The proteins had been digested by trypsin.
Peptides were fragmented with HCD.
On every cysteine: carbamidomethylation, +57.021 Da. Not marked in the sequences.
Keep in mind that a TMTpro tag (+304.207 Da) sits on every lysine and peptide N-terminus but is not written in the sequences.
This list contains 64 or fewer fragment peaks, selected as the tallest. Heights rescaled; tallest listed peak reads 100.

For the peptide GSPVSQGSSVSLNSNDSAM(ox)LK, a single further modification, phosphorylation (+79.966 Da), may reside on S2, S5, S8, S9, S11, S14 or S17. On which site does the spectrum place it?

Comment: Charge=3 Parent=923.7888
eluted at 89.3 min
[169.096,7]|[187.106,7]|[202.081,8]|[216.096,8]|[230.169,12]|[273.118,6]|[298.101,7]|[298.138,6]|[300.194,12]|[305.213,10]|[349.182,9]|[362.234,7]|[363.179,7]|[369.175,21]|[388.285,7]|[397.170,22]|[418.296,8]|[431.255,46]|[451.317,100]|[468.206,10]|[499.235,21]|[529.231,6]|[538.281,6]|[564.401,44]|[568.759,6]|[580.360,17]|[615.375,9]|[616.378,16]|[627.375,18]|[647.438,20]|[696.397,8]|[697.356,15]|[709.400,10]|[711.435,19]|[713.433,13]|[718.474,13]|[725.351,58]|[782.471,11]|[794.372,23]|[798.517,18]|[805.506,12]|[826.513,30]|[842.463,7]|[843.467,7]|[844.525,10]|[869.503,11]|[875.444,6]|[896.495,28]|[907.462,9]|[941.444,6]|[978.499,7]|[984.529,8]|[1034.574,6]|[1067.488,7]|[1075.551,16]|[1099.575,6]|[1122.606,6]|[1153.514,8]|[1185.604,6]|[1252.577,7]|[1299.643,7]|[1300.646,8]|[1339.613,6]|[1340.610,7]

site: S2 | peptide: GS(ph)PVSQGSSVSLNSNDSAM(ox)LK. The observation of b2+ at 529.231 and b4+ at 725.351 is consistent with S2 and inconsistent with S5. S2, not S8, is consistent with b2+ at 529.231 and b4+ at 725.351. Ion(s) b2+ at 529.231 and b4+ at 725.351: match for S2, no match for S9.

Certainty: 0.99
Peak identities: 451.32: y1+; 564.40: y2+; 711.44: y3+; 782.47: y4+; 869.50: y5+; 984.53: y6+; 1185.60: y8+; 1299.64: y9+; 362.23: b1+; 529.23: b2+; 725.35: b4+; 647.44: y3-CH4SO+; 718.47: y4-CH4SO+; 805.51: y5-CH4SO+; 1034.57: y7-CH4SO+; 431.26: b2-H3PO4+; 627.38: b4-H3PO4+; 794.37: b5-H2O+; 842.46: b6-H3PO4+; 1153.51: b9-H2O+; 1252.58: b10-H2O+; 1339.61: b11-H2O+; 697.36: a4+; 169.10: internal-VS-H2O; 187.11: internal-VS; 202.08: internal-NS; 216.10: internal-SQ; 273.12: internal-SQG; 305.21: tag ion; 843.47: b6-H3PO4+ isotope; 1300.65: y9+ isotope; 1340.61: b11-H2O+ isotope